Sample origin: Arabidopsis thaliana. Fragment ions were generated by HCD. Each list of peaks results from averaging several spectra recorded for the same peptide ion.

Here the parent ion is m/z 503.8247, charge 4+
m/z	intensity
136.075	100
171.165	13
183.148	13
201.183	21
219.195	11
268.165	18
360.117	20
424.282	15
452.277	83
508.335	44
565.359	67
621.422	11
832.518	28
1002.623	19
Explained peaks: y2 +GK[+304.2054] 508.335, y3 +L 621.422, b1 +[+304.2054]-F 452.277, b2 +L 565.359, b5 +PLG 832.518, b7 +LG 1002.623, a1 424.282, int(PLG) 268.165, immonium Y 136.075
Best match: [+304.2054]-FLPLGLGLLYLGK[+304.2054]
Match confidence: 0.99
Next best: none found
Modified residues: an iTRAQ 8-plex tag on the N-terminus and an iTRAQ 8-plex tag on K13
Molecular formula: C85[13C]14H162N20[15N]2O21
Calculated mass: 2011.2695 Da